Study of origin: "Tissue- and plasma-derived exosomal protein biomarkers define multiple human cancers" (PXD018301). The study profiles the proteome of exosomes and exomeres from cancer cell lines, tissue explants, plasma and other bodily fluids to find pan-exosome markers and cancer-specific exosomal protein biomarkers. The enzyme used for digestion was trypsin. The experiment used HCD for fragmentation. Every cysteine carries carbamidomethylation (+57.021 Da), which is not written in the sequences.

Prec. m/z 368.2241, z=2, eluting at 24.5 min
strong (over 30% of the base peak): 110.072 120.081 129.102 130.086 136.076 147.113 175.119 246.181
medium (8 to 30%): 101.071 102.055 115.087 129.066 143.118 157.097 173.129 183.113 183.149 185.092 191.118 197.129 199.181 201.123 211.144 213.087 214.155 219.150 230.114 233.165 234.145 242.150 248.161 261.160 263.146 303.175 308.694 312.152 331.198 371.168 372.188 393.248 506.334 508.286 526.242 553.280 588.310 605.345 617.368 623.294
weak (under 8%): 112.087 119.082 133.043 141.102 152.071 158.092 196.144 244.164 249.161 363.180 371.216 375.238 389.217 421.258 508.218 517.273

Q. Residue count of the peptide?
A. Its length is 7 residues.

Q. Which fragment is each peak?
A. Imm-F (120.081), y1 (147.113), y1-18 (129.102), y1-17 (130.086), y2 (246.181), b3 (230.114), y3 (393.248), y4 (506.334), a2 (115.087), y3-18 (375.238)

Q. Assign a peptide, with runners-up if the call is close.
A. AASIFVK (0.85)